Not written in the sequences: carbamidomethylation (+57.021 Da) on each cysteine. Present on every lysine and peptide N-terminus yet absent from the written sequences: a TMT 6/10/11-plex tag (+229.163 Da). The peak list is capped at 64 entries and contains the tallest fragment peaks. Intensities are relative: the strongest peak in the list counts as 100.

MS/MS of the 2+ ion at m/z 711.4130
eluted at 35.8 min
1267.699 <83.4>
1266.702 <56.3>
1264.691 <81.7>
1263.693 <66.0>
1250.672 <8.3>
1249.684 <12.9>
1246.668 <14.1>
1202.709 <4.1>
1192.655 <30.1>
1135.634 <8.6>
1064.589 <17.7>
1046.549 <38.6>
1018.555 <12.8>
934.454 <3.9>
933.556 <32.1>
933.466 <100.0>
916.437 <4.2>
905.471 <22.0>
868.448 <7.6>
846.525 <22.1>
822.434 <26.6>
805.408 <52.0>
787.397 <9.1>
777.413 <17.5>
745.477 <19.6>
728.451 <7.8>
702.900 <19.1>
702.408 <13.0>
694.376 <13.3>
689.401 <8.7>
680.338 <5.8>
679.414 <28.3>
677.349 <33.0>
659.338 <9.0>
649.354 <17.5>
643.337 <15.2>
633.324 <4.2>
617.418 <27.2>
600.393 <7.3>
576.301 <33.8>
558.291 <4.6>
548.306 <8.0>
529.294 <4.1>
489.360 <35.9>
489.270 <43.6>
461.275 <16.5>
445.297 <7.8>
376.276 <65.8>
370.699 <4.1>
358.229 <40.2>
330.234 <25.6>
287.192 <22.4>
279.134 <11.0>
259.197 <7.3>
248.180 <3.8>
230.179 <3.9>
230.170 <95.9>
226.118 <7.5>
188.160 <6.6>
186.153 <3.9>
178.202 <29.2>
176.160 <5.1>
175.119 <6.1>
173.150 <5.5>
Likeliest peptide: GAMSTQQIK (firm)
Calculated monoisotopic mass: 1420.8114 Da
Backbone bonds with an ion: 8 of 8
Protein: Alanine--tRNA ligase, cytoplasmic (Aars1, Q8BGQ7)
Residues: 642-650
Neutral mass: 1420.811 Da
Residues the ladder does not order: none
Matched peaks:
m/z 376.276: y1
m/z 489.360: y2
m/z 617.418: y3
m/z 745.477: y4
m/z 846.525: y5
m/z 933.556: y6
m/z 1064.589: y7
m/z 1135.634: y8
m/z 287.192: b1
m/z 358.229: b2
m/z 489.270: b3
m/z 576.301: b4
m/z 677.349: b5
m/z 805.408: b6
m/z 933.466: b7
m/z 1046.549: b8
m/z 600.393: y3-NH3
m/z 728.451: y4-NH3
m/z 558.291: b4-H2O
m/z 659.338: b5-H2O
m/z 787.397: b6-H2O
m/z 916.437: b7-NH3
m/z 259.197: a1
m/z 330.234: a2
m/z 461.275: a3
m/z 548.306: a4
m/z 649.354: a5
m/z 777.413: a6
m/z 905.471: a7
m/z 1018.555: a8
m/z 702.408: p-H2O++
m/z 702.900: p-NH3++
m/z 230.170: whole tag

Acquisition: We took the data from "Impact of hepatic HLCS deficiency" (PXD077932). The sample originates from Mus musculus. Recorded for this sample: run type: fraction series; material: liver; genotype: Hlcs floxed; time: 24 h fasted; tmt mix: eGFP-injected control and iCre-injected Hlcs liver knockout; fraction: 5. Enzyme used for proteolysis: trypsin. For these measurements the instrument was Orbitrap Fusion Lumos and fragmentation was done by HCD.